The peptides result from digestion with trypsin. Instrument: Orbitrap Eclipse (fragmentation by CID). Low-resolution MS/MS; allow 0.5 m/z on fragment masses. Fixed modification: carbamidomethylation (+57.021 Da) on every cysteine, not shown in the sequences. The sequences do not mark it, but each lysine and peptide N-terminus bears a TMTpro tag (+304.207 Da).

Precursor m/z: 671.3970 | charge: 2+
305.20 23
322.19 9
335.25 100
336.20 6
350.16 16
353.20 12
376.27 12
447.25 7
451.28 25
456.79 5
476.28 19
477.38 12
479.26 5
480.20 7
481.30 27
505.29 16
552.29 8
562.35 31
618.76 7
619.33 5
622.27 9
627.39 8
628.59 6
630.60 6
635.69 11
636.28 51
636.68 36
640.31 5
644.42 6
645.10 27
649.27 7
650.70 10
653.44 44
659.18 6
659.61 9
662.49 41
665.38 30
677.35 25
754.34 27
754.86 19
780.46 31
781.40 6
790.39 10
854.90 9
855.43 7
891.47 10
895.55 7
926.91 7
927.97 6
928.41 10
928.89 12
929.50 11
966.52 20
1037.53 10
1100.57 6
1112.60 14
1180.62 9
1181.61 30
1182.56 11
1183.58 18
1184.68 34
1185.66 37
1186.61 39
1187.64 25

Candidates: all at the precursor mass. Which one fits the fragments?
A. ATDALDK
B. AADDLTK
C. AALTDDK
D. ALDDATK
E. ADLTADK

AADDLTK, candidate B.

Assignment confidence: near certain
Assigned peaks: b(1)+ at 376.27; b(2)+ at 447.25; y(1)+ at 451.28; y(2)+ at 552.29; b(3)+ at 562.35; a(4)+ at 649.27; b(4)-H2O+ at 659.18; precursor-H2O++ at 662.49; y(3)+ at 665.38; b(4)+ at 677.35; y(4)+ at 780.46; y(4)+ M+1 at 781.40; b(5)+ at 790.39; b(6)+ at 891.47; y(5)+ at 895.55; y(6)+ at 966.52